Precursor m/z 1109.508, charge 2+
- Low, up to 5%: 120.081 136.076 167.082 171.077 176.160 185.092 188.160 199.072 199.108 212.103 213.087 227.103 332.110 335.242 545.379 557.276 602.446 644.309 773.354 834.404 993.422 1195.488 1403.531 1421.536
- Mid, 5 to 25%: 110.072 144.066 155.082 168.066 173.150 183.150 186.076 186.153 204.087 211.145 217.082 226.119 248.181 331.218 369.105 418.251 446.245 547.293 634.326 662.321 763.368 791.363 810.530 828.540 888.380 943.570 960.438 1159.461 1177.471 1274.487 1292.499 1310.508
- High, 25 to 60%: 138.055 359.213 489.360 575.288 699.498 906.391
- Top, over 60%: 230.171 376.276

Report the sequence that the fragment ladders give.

Precursor (2+) at m/z 1109.508: neutral mass 2217.001 Da.

Beginning at water plus a proton (19.018), read the y ions from the C-terminus:
y1 376.276: +357.258 = K(+229.16)
y2 489.360: +113.084 = L/I
y3 602.446: +113.086 = L/I
y4 699.498: +97.052 = P
y5 828.540: +129.042 = E
y6 943.570: +115.030 = D
The gap from the last y ion to the whole peptide (MH+) is 1274.44, which corresponds to an unassigned stretch

b ions: N-terminus first, starting mass one proton (1.007):
b1 359.213: +358.206 = E with the terminal +229.16
b2 446.245: +87.032 = S
b3 575.288: +129.043 = E
b4 662.321: +87.033 = S
b5 791.363: +129.042 = E
b6 906.391: +115.028 = D
b7 993.422: +87.031 = S

Given the precursor mass, the b ion at 993.422 and the y ion at 943.570 break bonds that are 282.02 apart: an unassigned stretch

Together the steps give [TMT6plex]-ESESEDS(282.02 Da)DEPLLK[TMT6plex], with each open stretch written as its mass. L = Leu or Ile.

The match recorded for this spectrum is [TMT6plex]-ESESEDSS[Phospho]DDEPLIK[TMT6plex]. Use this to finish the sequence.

282.02 Da is S[Phospho]D, whose residues add up to 282.025.
Whole peptide: calculated 2216.998 Da, measured 2217.001.

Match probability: 95%
Marked peaks: {"183.15": "int PL-CO", "199.07": "int SE-H2O", "199.11": "int EP-CO", "211.15": "int PL", "217.08": "int SE", "227.10": "int EP", "230.17": "whole tag", "331.22": "a1+", "332.11": "int SED", "359.21": "b1+", "376.28": "y1+", "418.25": "a2+", "446.25": "b2+", "489.36": "y2+", "547.29": "a3+", "557.28": "b3-H2O+", "575.29": "b3+", "602.45": "y3+", "634.33": "a4+", "644.31": "b4-H2O+", "662.32": "b4+", "699.50": "y4+", "763.37": "a5+", "773.35": "b5-H2O+", "791.36": "b5+", "810.53": "y5-H2O+", "828.54": "y5+", "888.38": "b6-H2O+", "906.39": "b6+", "943.57": "y6+", "993.42": "b7+", "1177.47": "b9-H3PO4+", "1292.50": "b10-H3PO4+", "1421.54": "b11-H3PO4+"}